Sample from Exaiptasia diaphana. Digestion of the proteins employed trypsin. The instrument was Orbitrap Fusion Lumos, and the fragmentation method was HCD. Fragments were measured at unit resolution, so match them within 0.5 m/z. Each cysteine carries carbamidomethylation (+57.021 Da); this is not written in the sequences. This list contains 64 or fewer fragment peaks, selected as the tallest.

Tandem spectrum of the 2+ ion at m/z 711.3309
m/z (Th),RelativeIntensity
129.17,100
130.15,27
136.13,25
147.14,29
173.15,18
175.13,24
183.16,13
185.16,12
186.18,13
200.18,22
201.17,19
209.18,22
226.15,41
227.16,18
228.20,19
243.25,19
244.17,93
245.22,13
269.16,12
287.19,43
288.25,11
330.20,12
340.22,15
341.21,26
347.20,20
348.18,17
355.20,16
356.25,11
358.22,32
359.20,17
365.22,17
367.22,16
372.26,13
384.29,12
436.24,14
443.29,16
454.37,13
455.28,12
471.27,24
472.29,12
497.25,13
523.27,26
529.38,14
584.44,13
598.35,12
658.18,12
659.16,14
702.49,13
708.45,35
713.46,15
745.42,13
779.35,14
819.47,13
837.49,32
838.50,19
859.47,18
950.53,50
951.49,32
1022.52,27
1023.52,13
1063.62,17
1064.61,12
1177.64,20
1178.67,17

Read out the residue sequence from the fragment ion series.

Charge 2+ and m/z 711.3309 put the neutral mass of the precursor at 1420.647 Da.

Series: y; read from: C-terminus; start: water plus a proton (19.018):
y1 147.14: +128.12 = K/Q
y2 244.17: +97.03 = P
y3 359.20: +115.03 = D
y4 472.29: +113.09 = L/I
y5 529.38: +57.09 = G
y7 745.42: +216.04 = a mass that would fit D + T, or E + S
y8 859.47: +114.05 = N
y9 1022.52: +163.05 = Y
Last y -> MH+ (whole peptide): 399.13 = residues not identified by this step

b ions: N-terminus first, starting mass one proton (1.007):
b2 173.15: +172.14 = a mass that would fit A + T, or D + G
b3 287.19: +114.04 = N
b(n) 950.53: +663.34 = residues not identified by this step
b(n) 1063.62: +113.09 = L/I
From the last b ion up to MH+ less water: 340.02 = residues not identified by this step

Given the precursor mass, the b ion at 287.19 and the y ion at 1022.52 break bonds that are 112.95 apart: L/I

These singly charged ions give only part of the sequence: [172.14]NLYN[216.04]GLDP(K/Q). L = Leu or Ile.

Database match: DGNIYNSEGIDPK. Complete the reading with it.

DG accounts for the 172.14 gap (calc. 172.048).
SE accounts for the 216.04 gap (calc. 216.075).
Peptide mass: 1420.647 Da (calculated).

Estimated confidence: 0.99
Fragment assignments:
y1-H2O 129.17
y2 244.17
b9 950.53
b3 287.19
y2-H2O 226.15
b9 isotope 951.49
y1 147.14
y9 1022.52
y3-H2O 341.21
immonium Y 136.13
b2 173.15
y8 859.47
y3 359.20
b10 1063.62
y5 529.38
a4 372.26
prec-H2O 2+ 702.49
y9 isotope 1023.52
y7 745.42
y4 472.29
b3-H2O 269.16
b10 isotope 1064.61